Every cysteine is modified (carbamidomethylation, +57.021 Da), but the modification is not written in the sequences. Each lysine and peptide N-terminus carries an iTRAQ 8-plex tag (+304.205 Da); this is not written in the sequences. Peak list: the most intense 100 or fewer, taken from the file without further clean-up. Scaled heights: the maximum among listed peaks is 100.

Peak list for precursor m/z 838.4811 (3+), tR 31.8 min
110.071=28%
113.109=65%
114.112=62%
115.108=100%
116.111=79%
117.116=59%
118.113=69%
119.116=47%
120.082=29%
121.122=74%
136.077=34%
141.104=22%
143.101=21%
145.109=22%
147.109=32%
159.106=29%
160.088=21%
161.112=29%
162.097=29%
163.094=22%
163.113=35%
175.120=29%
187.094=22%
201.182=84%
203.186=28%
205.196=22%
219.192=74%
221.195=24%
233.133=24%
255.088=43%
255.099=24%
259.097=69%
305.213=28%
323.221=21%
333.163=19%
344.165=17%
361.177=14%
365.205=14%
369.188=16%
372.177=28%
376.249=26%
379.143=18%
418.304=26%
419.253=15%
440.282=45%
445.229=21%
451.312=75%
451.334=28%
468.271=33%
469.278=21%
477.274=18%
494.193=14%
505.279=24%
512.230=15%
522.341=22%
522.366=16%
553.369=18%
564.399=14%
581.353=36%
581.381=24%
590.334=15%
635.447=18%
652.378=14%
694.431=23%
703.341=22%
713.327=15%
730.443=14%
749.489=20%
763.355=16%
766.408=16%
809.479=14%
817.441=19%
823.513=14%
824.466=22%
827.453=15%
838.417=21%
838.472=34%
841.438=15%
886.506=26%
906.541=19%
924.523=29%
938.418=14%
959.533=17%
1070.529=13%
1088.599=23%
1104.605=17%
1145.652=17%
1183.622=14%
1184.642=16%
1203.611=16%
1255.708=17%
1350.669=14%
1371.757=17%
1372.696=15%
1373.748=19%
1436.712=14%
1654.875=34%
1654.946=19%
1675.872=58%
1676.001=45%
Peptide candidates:
  YLLETPYALTGTHNLAK (confidence 99%)
Precursor mass error: +2.5 ppm; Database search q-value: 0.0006; Protein: PsbP C-terminal domain-containing protein (Ahy_A10g047382, A0A445B2D4); Species: Arachis hypogaea; Measured neutral mass: 2512.421 Da; Order not fixed by the main ion series: E4-T5, P6-Y7, T10-H13
Matched peaks: 110.07 imm(H); 113.11 reporter; 114.11 reporter; 115.11 reporter; 116.11 reporter; 117.12 reporter; 118.11 reporter; 119.12 reporter; 121.12 reporter; 136.08 imm(Y); 305.21 cleaved tag; 440.28 a_1; 451.31 y_1; 468.27 b_1; 469.28 b_1 13C; 522.34 y_2; 553.37 a_2; 581.35 b_2; 635.45 y_3; 694.43 b_3; 749.49 y_4; 838.47 prec(3+); 924.52 b_5; 1145.65 y_8; 1184.64 b_7; 1255.71 b_8

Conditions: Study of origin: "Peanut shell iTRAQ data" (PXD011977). The biological source of the sample is Arachis hypogaea. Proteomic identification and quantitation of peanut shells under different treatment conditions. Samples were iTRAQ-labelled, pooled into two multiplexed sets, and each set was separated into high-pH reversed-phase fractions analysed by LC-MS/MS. Recorded for this sample: run type: fraction series; material: shell; extract: high-pH reversed-phase peptide fraction; itraq channels: mixed treatment conditions. enzyme=trypsin. The instrument in this experiment was TripleTOF 5600.